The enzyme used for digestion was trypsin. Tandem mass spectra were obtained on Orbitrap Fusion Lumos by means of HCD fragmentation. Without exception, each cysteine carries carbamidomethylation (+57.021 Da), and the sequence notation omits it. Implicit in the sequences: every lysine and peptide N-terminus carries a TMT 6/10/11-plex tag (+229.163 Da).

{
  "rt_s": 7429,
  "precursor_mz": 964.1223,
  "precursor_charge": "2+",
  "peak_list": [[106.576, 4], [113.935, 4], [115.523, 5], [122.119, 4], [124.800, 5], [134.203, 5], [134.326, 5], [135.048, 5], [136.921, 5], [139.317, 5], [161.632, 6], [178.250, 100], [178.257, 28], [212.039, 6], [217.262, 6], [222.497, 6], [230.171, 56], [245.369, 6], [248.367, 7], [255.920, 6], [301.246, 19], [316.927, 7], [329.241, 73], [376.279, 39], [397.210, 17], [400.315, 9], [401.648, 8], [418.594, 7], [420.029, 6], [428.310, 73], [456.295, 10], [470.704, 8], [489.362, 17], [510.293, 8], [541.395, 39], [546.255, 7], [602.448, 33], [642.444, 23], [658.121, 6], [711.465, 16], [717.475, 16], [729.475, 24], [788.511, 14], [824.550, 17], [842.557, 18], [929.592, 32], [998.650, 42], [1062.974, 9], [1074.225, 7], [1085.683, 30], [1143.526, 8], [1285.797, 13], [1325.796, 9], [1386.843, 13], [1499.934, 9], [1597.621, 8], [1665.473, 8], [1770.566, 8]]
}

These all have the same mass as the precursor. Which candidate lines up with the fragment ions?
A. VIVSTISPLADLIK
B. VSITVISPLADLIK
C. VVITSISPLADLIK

Answer: C

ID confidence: near certain, 99%
Annotated peaks:
ion	m/z
y1	376.279
y2	489.362
y3	602.448
y4	717.475
y5	788.511
y7	998.650
y8	1085.683
y10	1285.797
y11	1386.843
y12	1499.934
b1	329.241
b2	428.310
b3	541.395
b4	642.444
b5	729.475
b6	842.557
b7	929.592
b11	1325.796
b5-H2O	711.465
b6-H2O	824.550
a1	301.246
a2	400.315
int. PLAD	397.210
int. PLADL	510.293
intact tag	230.171